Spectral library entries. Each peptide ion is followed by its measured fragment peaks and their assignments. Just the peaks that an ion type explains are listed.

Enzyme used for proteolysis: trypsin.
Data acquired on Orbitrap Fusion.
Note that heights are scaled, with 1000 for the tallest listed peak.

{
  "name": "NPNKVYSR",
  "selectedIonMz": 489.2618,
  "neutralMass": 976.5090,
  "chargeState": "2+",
  "peak_list": {"175.119": [116, "y1"], "184.107": [102, "a2"], "195.076": [97, "b2-NH3"], "212.102": [161, "b2"], "309.119": [104, "b3-NH3"], "383.716": [201, "y6 2+"], "423.730": [167, "y7-NH3 2+"], "425.214": [389, "y3"], "432.240": [884, "y7 2+"], "437.214": [106, "b4-NH3"], "480.255": [340, "p-H2O 2+"], "480.750": [1000, "p-NH3 2+"], "524.283": [536, "y4"], "652.377": [406, "y5"], "766.418": [177, "y6"]}
}
Confidence in the match: 0.99

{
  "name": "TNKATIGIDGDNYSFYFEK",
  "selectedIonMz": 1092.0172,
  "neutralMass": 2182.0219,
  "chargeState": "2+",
  "peak_list": {"216.097": [173, "b2"], "258.145": [145, "y2-H2O"], "276.153": [97, "y2"], "344.191": [295, "b3"], "397.217": [323, "b4-H2O"], "414.269": [183, "KATI internal"], "415.228": [650, "b4"], "423.223": [388, "y3"], "498.263": [175, "b5-H2O"], "516.275": [496, "b5"], "586.285": [357, "y4"], "611.348": [406, "b6-H2O"], "629.358": [577, "b6"], "686.379": [141, "b7"], "733.353": [224, "y5"], "782.434": [103, "b8-NH3"], "799.462": [238, "b8"], "820.381": [191, "y6"], "914.490": [213, "b9"], "983.458": [97, "y7"], "984.464": [254, "y17 2+"], "1083.009": [222, "p-H2O 2+"], "1083.508": [465, "p-NH3 2+"], "1097.490": [293, "y8"], "1269.532": [506, "y10"], "1384.558": [596, "y11"], "1497.648": [194, "y12"], "1554.656": [1000, "y13"], "1667.750": [315, "y14"], "1768.792": [424, "y15"], "1839.819": [247, "y16"]}
}
Confidence in the match: 0.99

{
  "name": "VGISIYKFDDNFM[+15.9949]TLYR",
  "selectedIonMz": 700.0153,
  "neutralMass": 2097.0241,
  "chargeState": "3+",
  "peak_list": {"157.097": [167, "b2"], "173.128": [221, "IS-CO internal"], "175.118": [200, "y1"], "201.123": [175, "IS internal"], "258.144": [128, "GIS internal"], "270.179": [105, "b3"], "292.165": [358, "YK internal"], "338.182": [281, "y2"], "339.202": [295, "b4-H2O"], "357.214": [108, "b4"], "451.266": [234, "y3"], "552.316": [646, "y4"], "635.349": [247, "y5-CH4SO"], "733.345": [326, "y11 2+"], "782.877": [139, "y12-CH4SO 2+"], "814.874": [496, "y12 2+"], "839.419": [112, "y13-CH4SO 2+"], "846.417": [192, "y6"], "871.414": [193, "y13 2+"], "882.934": [264, "y14-CH4SO 2+"], "896.457": [169, "y7-CH4SO"], "905.925": [104, "y14-H2O 2+"], "906.427": [162, "y14-NH3 2+"], "914.933": [1000, "y14 2+"], "960.464": [227, "y7"], "967.986": [176, "y16-CH4SO 2+"], "968.490": [231, "y16-CH4SO 2+ M+1"], "971.466": [155, "y15 2+"], "999.985": [509, "y16 2+"], "1075.486": [168, "y8"], "1126.513": [165, "y9-CH4SO"], "1190.518": [316, "y9"], "1273.585": [279, "y10-CH4SO"], "1337.581": [519, "y10"]}
}
Confidence in the match: 0.99

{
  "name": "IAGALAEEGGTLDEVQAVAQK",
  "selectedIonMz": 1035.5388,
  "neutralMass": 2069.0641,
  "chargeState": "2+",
  "peak_list": {"200.102": [132, "QA internal"], "242.150": [277, "b3"], "258.144": [112, "y2-NH3"], "275.172": [112, "y2"], "285.192": [330, "a4"], "313.187": [709, "b4"], "346.208": [766, "y3"], "398.276": [229, "a5"], "426.270": [230, "b5"], "445.276": [230, "y4"], "469.315": [120, "a6"], "497.309": [187, "b6"], "516.313": [306, "y5"], "626.352": [205, "b7"], "627.343": [139, "y6-NH3"], "644.372": [311, "y6"], "743.443": [151, "y7"], "755.391": [186, "b8"], "872.478": [209, "y8"], "952.475": [171, "b11-H2O"], "970.490": [113, "b11"], "987.508": [414, "y9"], "1026.531": [188, "p-H2O 2+"], "1027.016": [178, "p-NH3 2+"], "1100.596": [386, "y10"], "1201.628": [142, "y11"], "1258.661": [339, "y12"], "1315.682": [1000, "y13"], "1426.709": [168, "b15"], "1444.723": [576, "y14"], "1555.766": [177, "y15-H2O"], "1573.763": [455, "y15"], "1644.801": [440, "y16"]}
}
Confidence in the match: 0.99

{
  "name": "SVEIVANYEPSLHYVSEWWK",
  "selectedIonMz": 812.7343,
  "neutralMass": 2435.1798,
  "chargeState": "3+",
  "peak_list": {"159.091": [193, "Imm-W"], "159.113": [888, "a2"], "186.087": [191, "AN internal"], "187.107": [610, "b2"], "215.139": [254, "EI-CO internal"], "243.134": [173, "EI internal"], "316.150": [1000, "b3"], "333.192": [213, "y2"], "349.152": [152, "ANY internal"], "401.240": [114, "a4"], "429.235": [474, "b4"], "478.197": [106, "ANYE internal"], "519.273": [150, "y3"], "528.302": [133, "b5"], "716.358": [814, "y11 2+"], "735.351": [225, "y5"], "771.875": [224, "y12-H2O 2+"], "772.377": [238, "y12-H2O 2+ M+1"], "780.875": [128, "y12 2+"], "834.418": [199, "y6"], "862.409": [257, "y13 2+"], "919.435": [379, "y14 2+"], "954.951": [740, "y15 2+"], "997.478": [303, "y7"], "1004.483": [531, "y16 2+"], "1061.021": [129, "y17 2+"], "1125.550": [141, "y18 2+"], "1134.536": [332, "y8"], "1431.703": [859, "y11"], "1560.743": [113, "y12"]}
}
Confidence in the match: 0.99

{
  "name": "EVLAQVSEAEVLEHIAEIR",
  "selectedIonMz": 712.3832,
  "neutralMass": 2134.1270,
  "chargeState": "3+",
  "peak_list": {"175.119": [113, "y1"], "200.103": [146, "AQ internal"], "201.123": [513, "a2"], "211.107": [140, "b2-H2O"], "229.118": [410, "b2"], "288.203": [276, "y2"], "313.187": [212, "LAQ internal"], "324.192": [366, "b3-H2O"], "342.202": [189, "b3"], "395.229": [188, "b4-H2O"], "488.283": [202, "y4"], "523.288": [81, "b5-H2O"], "540.315": [87, "y9 2+"], "601.366": [135, "y5"], "604.834": [84, "y10 2+"], "704.877": [121, "y12 2+"], "738.426": [307, "y6"], "748.392": [1000, "y13 2+"], "797.926": [760, "y14 2+"], "852.949": [150, "y15-H2O 2+"], "853.445": [367, "y15-NH3 2+"], "861.954": [370, "y15 2+"], "867.468": [385, "y7"], "897.473": [553, "y16 2+"], "954.014": [286, "y17 2+"], "980.551": [456, "y8"], "1079.618": [230, "y9"], "1279.694": [159, "y11"], "1495.768": [166, "y13"]}
}
Confidence in the match: 0.99